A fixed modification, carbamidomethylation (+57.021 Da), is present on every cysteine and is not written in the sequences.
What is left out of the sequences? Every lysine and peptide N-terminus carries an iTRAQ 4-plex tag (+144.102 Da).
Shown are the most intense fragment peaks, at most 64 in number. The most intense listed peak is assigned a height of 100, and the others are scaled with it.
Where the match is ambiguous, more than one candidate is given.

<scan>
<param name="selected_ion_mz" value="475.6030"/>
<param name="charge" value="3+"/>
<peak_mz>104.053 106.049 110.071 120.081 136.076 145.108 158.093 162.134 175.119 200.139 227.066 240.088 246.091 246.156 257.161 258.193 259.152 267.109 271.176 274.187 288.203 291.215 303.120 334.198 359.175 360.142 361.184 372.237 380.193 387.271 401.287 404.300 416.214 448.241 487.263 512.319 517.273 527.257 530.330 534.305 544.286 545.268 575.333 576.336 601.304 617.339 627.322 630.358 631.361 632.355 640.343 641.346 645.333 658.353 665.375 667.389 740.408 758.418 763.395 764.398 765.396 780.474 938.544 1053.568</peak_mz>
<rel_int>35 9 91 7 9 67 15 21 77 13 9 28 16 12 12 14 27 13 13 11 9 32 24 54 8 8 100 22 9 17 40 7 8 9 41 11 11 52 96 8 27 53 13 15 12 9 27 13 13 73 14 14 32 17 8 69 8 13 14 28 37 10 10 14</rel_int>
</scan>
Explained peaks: y(1) 175.119, y(2) 288.203, y(3) 401.287, y(4) 530.330, y(5) 667.389, y(5)^2 334.198, y(6) 780.474, y(8) 938.544, y(9) 1053.568, b(1) 259.152, b(2) 372.237, b(3) 487.263, b(4) 544.286, b(5) 645.333, b(6) 758.418, b(7)^2 448.241, y(1)-NH3 158.093, y(2)-NH3 271.176, y(4)-H2O 512.319, b(4)-NH3 527.257, b(5)-H2O 627.322, b(6)-H2O 740.408, b(10)-NH3^2 617.339, internal HE 267.109, internal LHE 380.193, immonium H 110.071, cleaved tag 145.108
Assignment: NLN[Deamidated]GTLHELLR (near certain, 99%)
Molecular formula: C59[13C]3H105N18[15N]O19
Monoisotopic mass: 1423.7905 Da
Intensity explained: 54%
Observed mass: 1423.787 Da

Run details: The sample was obtained from Mus musculus. Recorded for this sample: material: sperm; itraq mix: Cmtm4 knockout and wild type. The digestion used trypsin. MS/MS acquired on Q Exactive.